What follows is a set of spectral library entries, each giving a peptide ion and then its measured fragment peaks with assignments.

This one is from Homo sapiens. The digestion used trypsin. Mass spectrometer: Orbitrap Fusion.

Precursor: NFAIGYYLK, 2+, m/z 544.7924
110.071 80
120.081 819 imm F
120.091 103
129.102 277 y1-H2O
130.065 165
130.086 152 y1-NH3
136.076 513 imm Y
147.113 233 y1
171.076 129
173.493 724
173.504 126
175.088 87
175.119 162
183.150 65
191.119 120
201.123 61
215.140 91
217.098 228
234.124 999 a2
242.151 76 int. AIG
244.165 69
245.095 82 b2-NH3
249.161 274
260.198 191 y2
262.120 416 b2
274.119 130
288.203 66
299.102 65
316.131 87 b3-NH3
333.158 382 b3
384.158 244 int. GYY
423.264 277 y3
452.037 70
455.194 91
481.941 81
482.012 61
492.767 138
497.243 92 int. IGYY
540.286 83
552.318 77
556.811 136
557.312 169
568.281 78
586.322 60 y4
612.391 80
613.356 163
613.853 228
643.350 502 y5
654.358 60
668.379 70
668.872 149
669.376 154
677.386 157
677.889 178
678.386 185
707.365 69
707.836 71
734.435 108
742.862 87
756.433 538 y6
780.445 65
827.473 747 y7
871.462 77
984.514 165
Confidence in the match: 0.99

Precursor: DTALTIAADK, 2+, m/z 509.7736
110.072 20
120.081 46
129.102 201 y1-H2O
130.086 42 y1-NH3
131.082 41
136.076 28
141.066 25
144.066 64
147.113 76 y1
157.098 207
157.134 18
159.077 48
159.092 25
169.134 18
171.077 18
173.129 62
175.120 42
183.150 21
185.129 18
185.165 54
187.145 17
189.088 118 a2
199.072 146 b2-H2O
211.145 82
213.161 27
215.140 29
217.083 70 b2
217.134 148
245.130 99
256.166 66
262.142 32 y2
270.110 151 b3-H2O
276.136 20
286.178 24 int. TAL
288.120 46 b3
299.173 23
319.175 42
333.191 121
373.189 89
381.701 403
390.212 124
404.217 76 y4
431.236 44
432.263 92
500.265 26
501.248 44
517.304 47 y5
518.272 275
545.350 30
573.294 27
616.385 41
618.351 160 y6
665.342 260
730.429 77
731.434 128 y7
745.376 44
762.396 999
774.420 24
802.473 115 y8
807.396 55
818.439 24
859.474 36
861.465 53
946.507 22
Confidence in the match: 0.99

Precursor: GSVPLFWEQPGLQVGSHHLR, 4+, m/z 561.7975
110.072 37 imm H
120.081 213 imm F
120.128 36
129.066 50
129.102 96
130.065 131
134.001 34
136.076 69
144.082 62
145.061 72 b2
155.082 74 int. PG
159.092 150 imm W
164.257 44
175.119 120 y1
183.150 278 int. PL-CO
200.140 89
211.145 350 int. PL
222.295 48
226.119 380 b3-H2O
239.104 63
242.150 48 int. LQ
264.203 51
288.205 112 y2
292.212 51
306.162 57 int. FW-CO
309.952 46
310.156 56
316.130 85 int. WE
334.156 98 int. FW
337.606 51
358.215 239 int. PLF
396.228 91 int. QPGL
400.894 217 y11+++
403.228 74 y7++
425.265 155 y3
437.575 81
458.254 77 y8-H2O++
458.746 102 y8-NH3++
481.557 73
481.639 88
524.308 69
544.292 158 int. PLFW
552.307 160 y10++
552.815 187
591.259 61 int. FWEQ
592.327 92 y11-NH3++
600.838 999 y11++
623.130 64
649.362 81 y5
655.853 71
656.358 356 y12-NH3++
657.344 72
673.338 149 int. PLFWE
706.380 562 y6
711.870 70
712.369 70
801.398 113 int. PLFWEQ
805.447 347 y7
823.433 112
895.960 132 y15++
913.485 69
916.476 89 y8-NH3
933.509 173 y8
1200.674 164 y11
Confidence in the match: 0.99